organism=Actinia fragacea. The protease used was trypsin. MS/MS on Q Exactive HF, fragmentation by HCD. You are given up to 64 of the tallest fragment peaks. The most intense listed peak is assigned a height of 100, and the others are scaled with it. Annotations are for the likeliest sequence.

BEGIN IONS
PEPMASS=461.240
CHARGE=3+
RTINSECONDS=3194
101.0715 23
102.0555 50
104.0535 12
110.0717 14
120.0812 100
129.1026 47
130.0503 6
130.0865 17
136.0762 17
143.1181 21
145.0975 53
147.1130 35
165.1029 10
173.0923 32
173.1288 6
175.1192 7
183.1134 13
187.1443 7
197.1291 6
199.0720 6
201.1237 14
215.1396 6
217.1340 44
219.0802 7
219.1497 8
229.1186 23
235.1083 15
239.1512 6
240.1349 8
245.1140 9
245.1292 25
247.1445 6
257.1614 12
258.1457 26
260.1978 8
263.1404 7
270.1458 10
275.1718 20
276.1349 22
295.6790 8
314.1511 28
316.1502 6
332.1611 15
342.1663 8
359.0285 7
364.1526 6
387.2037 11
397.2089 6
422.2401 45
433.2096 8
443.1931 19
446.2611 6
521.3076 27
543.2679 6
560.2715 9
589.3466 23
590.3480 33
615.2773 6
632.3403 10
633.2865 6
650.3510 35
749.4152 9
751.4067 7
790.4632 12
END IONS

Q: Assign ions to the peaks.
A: 101.07 = immonium Q | 102.06 = immonium E | 120.08 = immonium F | 129.10 = y1-H2O | 130.09 = y1-NH3 | 145.10 = a2 | 147.11 = y1 | 173.09 = b2 | 257.16 = y2-H2O | 258.15 = y2-NH3 | 270.15 = b3 | 275.17 = y2 | 314.15 = int. PFS-H2O | 316.15 = int. SEV | 332.16 = int. PFS | 364.15 = int. FSE | 422.24 = y3 | 521.31 = y4 | 560.27 = int. PFSEV | 615.28 = b6-H2O | 632.34 = y5-H2O | 633.29 = b6 | 650.35 = y5 | 749.42 = y6

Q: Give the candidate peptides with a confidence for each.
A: TAPFSEVEVFQK (prob. 99%)

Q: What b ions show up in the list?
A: b2, b3 and b6.

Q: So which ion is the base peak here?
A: It is immonium F at m/z 120.0812: the immonium ion of phenylalanine.